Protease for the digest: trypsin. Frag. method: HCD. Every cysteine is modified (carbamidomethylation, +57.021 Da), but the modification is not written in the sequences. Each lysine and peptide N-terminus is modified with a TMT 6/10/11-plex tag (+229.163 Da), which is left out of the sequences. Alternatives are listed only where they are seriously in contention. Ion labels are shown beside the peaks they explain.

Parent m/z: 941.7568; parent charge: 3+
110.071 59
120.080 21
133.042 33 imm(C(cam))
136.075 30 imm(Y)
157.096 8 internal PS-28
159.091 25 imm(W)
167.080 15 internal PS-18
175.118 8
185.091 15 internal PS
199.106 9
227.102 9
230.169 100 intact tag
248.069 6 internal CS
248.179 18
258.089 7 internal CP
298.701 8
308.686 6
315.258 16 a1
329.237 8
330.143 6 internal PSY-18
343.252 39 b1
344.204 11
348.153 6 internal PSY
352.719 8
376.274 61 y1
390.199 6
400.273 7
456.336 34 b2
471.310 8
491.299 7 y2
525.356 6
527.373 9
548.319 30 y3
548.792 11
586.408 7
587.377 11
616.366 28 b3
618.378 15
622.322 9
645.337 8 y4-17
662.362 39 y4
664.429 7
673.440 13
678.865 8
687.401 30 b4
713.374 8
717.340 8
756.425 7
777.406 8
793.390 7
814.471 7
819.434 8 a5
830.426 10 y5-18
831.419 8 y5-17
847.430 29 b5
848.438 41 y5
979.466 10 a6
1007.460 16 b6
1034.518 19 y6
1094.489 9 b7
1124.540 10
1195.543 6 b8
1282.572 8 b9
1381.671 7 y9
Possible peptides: {"ILCACCSTSCPSYWWNGDK": 0.99}
Mods: only the fixed ones | Molecular formula: C116[13C]8H185N29[15N]2O36S4 | Precursor error: -7.2 ppm | Share of listed intensity explained: 68% | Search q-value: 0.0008 | Precursor neutral mass: 2822.249 Da | Cleavage: one end was not made by the enzyme